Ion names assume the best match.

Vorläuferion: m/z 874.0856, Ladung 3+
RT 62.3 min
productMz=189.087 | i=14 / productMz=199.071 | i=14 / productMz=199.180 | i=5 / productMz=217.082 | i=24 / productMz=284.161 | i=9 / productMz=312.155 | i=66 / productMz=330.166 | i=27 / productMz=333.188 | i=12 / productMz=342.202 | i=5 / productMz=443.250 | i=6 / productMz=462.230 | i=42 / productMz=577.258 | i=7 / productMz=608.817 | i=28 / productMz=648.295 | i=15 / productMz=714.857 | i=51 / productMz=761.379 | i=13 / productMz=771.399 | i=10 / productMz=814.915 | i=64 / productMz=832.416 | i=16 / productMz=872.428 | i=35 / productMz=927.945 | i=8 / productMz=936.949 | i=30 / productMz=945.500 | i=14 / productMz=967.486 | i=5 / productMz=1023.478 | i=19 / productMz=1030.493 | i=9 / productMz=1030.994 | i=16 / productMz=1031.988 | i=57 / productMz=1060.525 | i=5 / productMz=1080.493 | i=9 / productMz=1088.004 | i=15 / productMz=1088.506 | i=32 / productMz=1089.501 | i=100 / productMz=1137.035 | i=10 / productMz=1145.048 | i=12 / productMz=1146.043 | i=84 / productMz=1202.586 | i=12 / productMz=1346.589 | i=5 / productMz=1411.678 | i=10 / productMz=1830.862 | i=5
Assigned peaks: {"333.188": "y(3)", "462.230": "y(4)", "577.258": "y(5)", "648.295": "y(6)", "761.379": "y(7)", "832.416": "y(8)", "945.500": "y(9)", "1060.525": "y(10)", "608.817": "y(11)^2", "714.857": "y(13)^2", "771.399": "y(14)^2", "814.915": "y(15)^2", "872.428": "y(16)^2", "936.949": "y(17)^2", "1031.988": "y(18)^2", "1089.501": "y(19)^2", "1146.043": "y(20)^2", "1202.586": "y(21)^2", "217.082": "b(2)", "330.166": "b(3)", "443.250": "b(4)", "1411.678": "y(13)-17", "927.945": "y(17)-18^2", "1023.478": "y(18)-17^2", "1080.493": "y(19)-18^2", "1137.035": "y(20)-18^2", "199.071": "b(2)-18", "312.155": "b(3)-18", "189.087": "a(2)", "342.202": "int ILD"}
Call: DTILDW[Trp->Kynurenin]EDSLPDRDLALADEASR (prob. 90%)
Modifications: oxidation to kynurenine on W6
Formula: C110H174N30O44
Theoretical neutral mass: 2619.2300 Da
Neutral mass: 2619.235 Da
Residues the ladder does not order: D1-T2, P11-D12, A21-R23

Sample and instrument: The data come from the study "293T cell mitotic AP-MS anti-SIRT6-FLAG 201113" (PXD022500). Source organism: Homo sapiens. Sample details: strain: HEK293T; material: cells; treatment: paclitaxel (mitotic arrest); time: mitosis; medium: DMEM with 10% fetal bovine serum; extract: anti-FLAG immunoprecipitation, in-gel digest. Proteins were subjected to digestion with trypsin. Instrument: Q Exactive HF; fragmentation: HCD.